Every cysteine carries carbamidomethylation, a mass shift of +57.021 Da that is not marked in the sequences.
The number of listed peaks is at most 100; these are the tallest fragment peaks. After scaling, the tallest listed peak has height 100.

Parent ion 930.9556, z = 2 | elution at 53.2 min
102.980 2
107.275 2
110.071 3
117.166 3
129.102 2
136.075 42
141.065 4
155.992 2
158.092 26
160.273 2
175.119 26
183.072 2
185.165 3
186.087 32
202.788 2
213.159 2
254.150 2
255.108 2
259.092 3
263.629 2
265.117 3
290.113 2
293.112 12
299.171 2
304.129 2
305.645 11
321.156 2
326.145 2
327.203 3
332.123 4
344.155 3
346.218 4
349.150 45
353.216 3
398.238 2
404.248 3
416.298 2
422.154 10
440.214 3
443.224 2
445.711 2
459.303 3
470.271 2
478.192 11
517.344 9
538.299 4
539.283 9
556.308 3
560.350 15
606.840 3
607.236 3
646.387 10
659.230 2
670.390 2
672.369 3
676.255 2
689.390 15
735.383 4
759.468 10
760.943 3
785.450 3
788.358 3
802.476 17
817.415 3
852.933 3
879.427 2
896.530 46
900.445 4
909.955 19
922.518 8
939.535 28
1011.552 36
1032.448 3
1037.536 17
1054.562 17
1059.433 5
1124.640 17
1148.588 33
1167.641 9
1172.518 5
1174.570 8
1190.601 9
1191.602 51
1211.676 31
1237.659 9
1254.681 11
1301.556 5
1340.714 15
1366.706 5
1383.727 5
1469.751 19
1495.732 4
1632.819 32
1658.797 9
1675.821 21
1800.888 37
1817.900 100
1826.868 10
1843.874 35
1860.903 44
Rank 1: NAYEESLDHLETLK[+43.0058]R [0.90]
Modifications: carbamylation on K14
Molecular formula: C79H125N23O29
Calculated mass: 1859.9014 Da
Mass error: -2.5 ppm
Intensity explained: 40%
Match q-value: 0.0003
From protein: Myosin-1 (Myh1, Q5SX40)
Residues: 1493-1507
Protein's organism: Mus musculus
Order not fixed by the main ion series: N1-A2
Fragment ions: b3 349.15, precursor 1860.90, imm. Y 136.08, b2 186.09, y7 939.54, y1 175.12, a2 158.09, y13 1675.82, y6 802.48, y8 1054.56, y8-NH3 1037.54, y4 560.35, y5 689.39, y10 1254.68, b4 478.19, YEE internal 422.15, y13-NH3 1658.80, y9 1167.64, y10-NH3 1237.66, b11 1301.56, b9 1059.43, b10 1172.52, y11 1383.73, y12-NH3 1495.73, y2 346.22, b3-NH3 332.12, y3 459.30, y6-NH3 785.45, b5 607.24, y5-NH3 672.37, imm. H 110.07, b6-H2O 676.26, a3 321.16, y7^2 470.27

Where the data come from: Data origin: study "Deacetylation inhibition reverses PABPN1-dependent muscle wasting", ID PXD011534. The specimen is from Mus musculus. Recorded for this sample: genotype: PABPN1 knockdown (shRNA); extract: acetyl-lysine peptide enrichment. Digestion enzyme: trypsin. Mass spectrometer used: Q Exactive.